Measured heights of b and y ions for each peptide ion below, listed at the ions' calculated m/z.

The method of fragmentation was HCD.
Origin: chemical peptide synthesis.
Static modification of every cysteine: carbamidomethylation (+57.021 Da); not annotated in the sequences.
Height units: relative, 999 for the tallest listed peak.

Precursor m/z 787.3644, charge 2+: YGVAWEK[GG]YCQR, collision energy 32
175.119(140) y(1)
221.092(450) b(2)
303.178(100) y(2)
320.160(450) b(3)
391.198(130) b(4)
463.208(190) y(3)
577.277(50) b(5)
592.269(140) y(7)(2+)
626.271(440) y(4)
627.788(100) y(8)(2+)
677.322(30) y(9)(2+)
706.320(40) b(6)
868.409(629) y(5)
948.457(40) b(7)
997.452(999) y(6)
1183.531(889) y(7)
1254.568(679) y(8)

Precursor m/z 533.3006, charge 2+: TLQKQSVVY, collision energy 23
182.081(659) y(1)
215.139(280) b(2)
281.150(729) y(2)
343.198(70) b(3)
393.229(210) b(7)(2+)
426.235(130) y(7)(2+)
442.764(280) b(8)(2+)
471.293(20) b(4)
482.777(50) y(8)(2+)
595.309(20) y(5)
599.351(40) b(5)
686.383(90) b(6)
723.404(180) y(6)
785.452(999) b(7)
851.462(529) y(7)
884.520(549) b(8)

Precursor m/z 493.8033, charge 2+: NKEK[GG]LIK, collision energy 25
147.113(699) y(1)
243.145(110) b(2)
260.197(210) y(2)
372.188(180) b(3)
420.751(130) b(6)(2+)
436.782(579) y(6)(2+)
615.419(300) y(4)
727.410(290) b(5)
744.461(999) y(5)
840.494(759) b(6)